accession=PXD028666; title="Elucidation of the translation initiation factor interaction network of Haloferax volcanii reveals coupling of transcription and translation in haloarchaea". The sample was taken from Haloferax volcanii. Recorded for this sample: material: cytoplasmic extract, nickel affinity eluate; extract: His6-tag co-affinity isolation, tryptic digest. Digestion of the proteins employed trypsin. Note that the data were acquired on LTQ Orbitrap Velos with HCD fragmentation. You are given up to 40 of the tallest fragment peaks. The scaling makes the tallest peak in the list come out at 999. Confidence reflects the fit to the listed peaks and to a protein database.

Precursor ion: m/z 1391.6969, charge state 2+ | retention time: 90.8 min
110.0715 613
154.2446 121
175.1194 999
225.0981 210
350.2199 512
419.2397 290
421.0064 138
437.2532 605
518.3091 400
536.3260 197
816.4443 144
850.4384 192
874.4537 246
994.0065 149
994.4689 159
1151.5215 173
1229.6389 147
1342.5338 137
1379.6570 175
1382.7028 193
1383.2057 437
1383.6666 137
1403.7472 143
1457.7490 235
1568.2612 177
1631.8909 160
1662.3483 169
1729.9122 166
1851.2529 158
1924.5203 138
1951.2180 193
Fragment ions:
175.1194	y1
1403.7472	y12
1631.8909	y14
816.4443	y14++
350.2199	b3
437.2532	b4
536.3260	b5
850.4384	b8
1151.5215	b11
1379.6570	b13
1729.9122	y15-NH3
419.2397	b4-H2O
518.3091	b5-H2O
1382.7028	p-H2O++
1383.2057	p-NH3++
225.0981	internal HS
110.0715	imm. H
Candidate sequences:
  VLHSVQGEADDLDEARELTLSTIDR (confidence 0.90)
Calculated monoisotopic mass: 2781.3781 Da
Matched intensity: 71%
Cleavages seen: 7 of 24
Precursor neutral mass: 2781.379 Da
Order taken from the database: V1-H3, Q6-E8, A9-D11, L12-D13, E14-D24